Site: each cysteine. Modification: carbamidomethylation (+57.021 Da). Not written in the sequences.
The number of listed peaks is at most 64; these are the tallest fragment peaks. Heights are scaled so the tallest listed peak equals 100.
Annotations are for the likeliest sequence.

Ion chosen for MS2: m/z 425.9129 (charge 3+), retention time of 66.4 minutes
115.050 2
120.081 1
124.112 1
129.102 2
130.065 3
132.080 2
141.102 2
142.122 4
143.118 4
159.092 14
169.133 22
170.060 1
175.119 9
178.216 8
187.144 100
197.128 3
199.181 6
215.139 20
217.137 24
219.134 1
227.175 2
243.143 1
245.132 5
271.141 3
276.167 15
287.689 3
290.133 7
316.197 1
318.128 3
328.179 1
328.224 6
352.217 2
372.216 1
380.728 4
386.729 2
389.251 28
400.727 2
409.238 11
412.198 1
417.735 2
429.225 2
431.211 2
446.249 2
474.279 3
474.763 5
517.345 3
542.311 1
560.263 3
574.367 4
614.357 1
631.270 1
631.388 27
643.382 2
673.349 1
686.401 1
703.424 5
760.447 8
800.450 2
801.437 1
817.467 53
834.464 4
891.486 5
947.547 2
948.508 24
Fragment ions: 175.119 is y1 +R, 276.167 is y2 +T, 389.251 is y3 +L, 631.388 is y4 +K(gg), 316.197 is y4++, 817.467 is y5 +W, 409.238 is y5++, 948.508 is y6 +M, 474.763 is y6++, 215.139 is b2 +TI, 328.224 is b3 +I, 614.357 is y4-NH3, 400.727 is y5-NH3++, 197.128 is b2-H2O, 187.144 is a2, 199.181 is internal II-CO, 217.137 is internal IM-CO, 227.175 is internal II, 245.132 is internal IM, 290.133 is internal MW-CO, 318.128 is internal MW, 429.225 is internal WK(gg), 431.211 is internal IMW, 542.311 is internal WK(gg)L, 560.263 is internal MWK(gg), 673.349 is internal IMWK(gg), 159.092 is Imm-W
Leading candidate: TIIMWK(gg)LTR (99%)
Mass error: -0.0 ppm | Matched intensity: 76% | Backbone bonds with an ion: 7 of 8 | Protein match: Small ribosomal subunit protein RACK1 (RACK1, P63244) | Protein's organism: Homo sapiens | Precursor neutral mass: 1274.717 Da | Residues whose order the peaks leave open: T1-I2

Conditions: The sample material stems from Homo sapiens. For digestion, trypsin was used. Instrument used: Orbitrap Fusion Lumos. Fragmentation used: HCD.